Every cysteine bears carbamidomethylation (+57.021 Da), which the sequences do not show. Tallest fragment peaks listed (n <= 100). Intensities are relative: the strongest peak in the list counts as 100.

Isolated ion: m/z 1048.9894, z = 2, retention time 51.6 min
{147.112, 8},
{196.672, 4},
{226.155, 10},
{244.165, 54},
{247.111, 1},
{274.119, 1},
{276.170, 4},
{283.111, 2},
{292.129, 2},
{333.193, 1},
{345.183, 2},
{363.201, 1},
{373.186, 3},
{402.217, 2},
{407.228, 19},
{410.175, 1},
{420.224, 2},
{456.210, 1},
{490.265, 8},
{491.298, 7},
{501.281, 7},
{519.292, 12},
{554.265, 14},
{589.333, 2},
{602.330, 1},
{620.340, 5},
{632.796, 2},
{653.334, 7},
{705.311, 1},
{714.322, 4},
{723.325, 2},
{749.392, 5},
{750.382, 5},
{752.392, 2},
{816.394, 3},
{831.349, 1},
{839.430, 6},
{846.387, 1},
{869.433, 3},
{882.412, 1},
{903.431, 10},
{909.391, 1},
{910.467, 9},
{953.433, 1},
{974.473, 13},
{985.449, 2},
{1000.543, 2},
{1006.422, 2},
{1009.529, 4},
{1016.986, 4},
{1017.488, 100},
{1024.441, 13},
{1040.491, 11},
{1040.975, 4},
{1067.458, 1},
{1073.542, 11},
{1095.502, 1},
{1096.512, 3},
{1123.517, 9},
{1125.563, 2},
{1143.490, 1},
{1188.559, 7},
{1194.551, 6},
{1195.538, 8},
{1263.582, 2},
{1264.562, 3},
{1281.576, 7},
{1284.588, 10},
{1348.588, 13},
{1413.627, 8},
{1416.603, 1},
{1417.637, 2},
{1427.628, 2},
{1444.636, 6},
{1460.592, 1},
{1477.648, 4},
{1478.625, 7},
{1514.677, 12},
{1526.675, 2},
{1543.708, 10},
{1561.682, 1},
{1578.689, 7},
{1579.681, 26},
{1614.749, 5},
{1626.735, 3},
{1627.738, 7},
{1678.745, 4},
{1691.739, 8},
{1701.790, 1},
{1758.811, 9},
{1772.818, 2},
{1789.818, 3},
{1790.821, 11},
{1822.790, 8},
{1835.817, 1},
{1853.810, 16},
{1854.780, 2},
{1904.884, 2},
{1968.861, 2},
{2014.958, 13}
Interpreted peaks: y_1 (147.112), y_2-H2O (226.155), y_2 (244.165), internal VM[Oxidation] (247.111), internal FGS-H2O (274.119), b_2 (276.170), internal FGS (292.129), b_3 (333.193), b_4-H2O (402.217), y_3 (407.228), internal YVM[Oxidation] (410.175), b_4 (420.224), y_4-CH4SO (490.265), a_5 (491.298), b_5-H2O (501.281), b_5 (519.292), y_4 (554.265), y_5-CH4SO (589.333), b_6-H2O (602.330), b_6 (620.340), y_5 (653.334), b_7 (749.392), y_6-CH4SO (752.392), y_6 (816.394), y_7-CH4SO (839.430), y_7 (903.431), y_8-CH4SO (910.467), y_8 (974.473), b_9-H2O (1006.422), y_9-CH4SO (1009.529), precursor-CH4SO^2 (1016.986), b_9 (1024.441), y_9 (1073.542), b_10 (1123.517), y_10 (1188.559), b_11 (1194.551), b_12-H2O (1263.582), b_12-NH3 (1264.562), b_12 (1281.576), y_11-CH4SO (1284.588), y_11 (1348.588), y_12-CH4SO (1413.627), b_13-NH3 (1427.628), b_13 (1444.636), y_12-NH3 (1460.592), y_12 (1477.648), y_13-CH4SO (1514.677), b_14-NH3 (1526.675), b_14 (1543.708), y_13 (1578.689), b_16-CH4SO (1789.818), b_16-H2O (1835.817), b_16 (1853.810), y_17-CH4SO (1904.884), y_17 (1968.861)
Best hit: KFGSVTECDVASYVM[Oxidation]YPK (0.99)
Modifications: oxidation on M15
Stretches of unproven order: none

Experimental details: The sample derives from Sordaria macrospora. Recorded for this sample: strain: R19027 (wild type); genotype: wild type; genome: PRJNA391581; material: mycelium; time: 7 days; medium: BMM liquid medium; method: trypsin digestion, pH 8. The digestion used trypsin.